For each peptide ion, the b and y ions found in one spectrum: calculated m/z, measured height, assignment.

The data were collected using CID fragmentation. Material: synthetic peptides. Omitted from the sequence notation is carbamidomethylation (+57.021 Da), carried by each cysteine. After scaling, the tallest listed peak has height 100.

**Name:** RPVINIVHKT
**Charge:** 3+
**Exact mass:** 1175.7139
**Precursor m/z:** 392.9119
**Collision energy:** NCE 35
#m/z;Relative intensity;annotation
120.066;4;y1
193.113;7;y3++
233.660;3;b4++
242.648;18;y4++
248.160;19;y2
254.161;10;b2
290.682;21;b5++
299.190;16;y5++
347.224;46;b6++
353.230;52;b3
356.211;39;y6++
385.219;72;y3
412.753;7;y7++
462.287;2;y8++
465.288;22;b8++
466.314;62;b4
484.288;89;y4
510.814;4;y9++
529.335;47;b9++
580.357;100;b5
597.372;24;y5
693.441;40;b6
711.415;9;y6
792.509;7;b7
//

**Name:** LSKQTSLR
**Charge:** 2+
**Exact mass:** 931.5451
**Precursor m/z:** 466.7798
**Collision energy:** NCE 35
#m/z;Relative intensity;annotation
175.119;5;y1
201.123;6;b2
229.142;2;b4++
288.203;2;y2
329.218;4;b3
366.722;53;y6++
375.235;7;y3
379.724;2;b7++
410.238;44;y7++
457.277;100;b4
476.283;19;y4
558.325;3;b5
604.341;43;y5
645.357;2;b6
732.436;8;y6
758.441;3;b7
819.468;4;y7
//

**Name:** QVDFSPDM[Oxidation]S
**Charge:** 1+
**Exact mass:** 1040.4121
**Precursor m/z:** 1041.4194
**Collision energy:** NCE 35
#m/z;Relative intensity;annotation
368.112;2;y3
465.165;100;y4
490.230;1;b4
552.197;45;y5
577.262;11;b5
674.314;2;b6
699.265;12;y6
789.341;7;b7
814.292;18;y7
913.361;1;y8
936.377;16;b8
//

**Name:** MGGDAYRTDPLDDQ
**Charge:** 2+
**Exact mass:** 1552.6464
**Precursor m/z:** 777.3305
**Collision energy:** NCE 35
#m/z;Relative intensity;annotation
262.103;8;y2
361.118;4;b4
377.130;5;y3
426.687;3;b8++
432.155;2;b5
484.201;1;b9++
490.214;2;y4
561.757;1;y9++
587.267;75;y5
589.269;5;b11++
595.218;5;b6
597.275;2;y10++
646.782;9;b12++
654.789;2;y11++
683.299;5;y12++
702.294;12;y6
704.296;46;b13++
711.810;5;y13++
751.319;18;b7
803.342;6;y7
852.367;12;b8
959.443;16;y8
967.394;100;b9
1064.447;4;b10
1122.506;10;y9
1177.531;34;b11
1193.543;7;y10
1292.558;31;b12
1308.570;1;y11
1407.584;16;b13
//

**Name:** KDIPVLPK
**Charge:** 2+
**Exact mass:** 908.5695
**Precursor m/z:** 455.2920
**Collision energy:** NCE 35
#m/z;Relative intensity;annotation
147.113;4;y1
227.637;17;b4++
244.166;59;y2
333.713;1;b6++
357.250;26;y3
553.334;73;b5
666.455;89;y6
763.471;4;b7
781.482;100;y7
//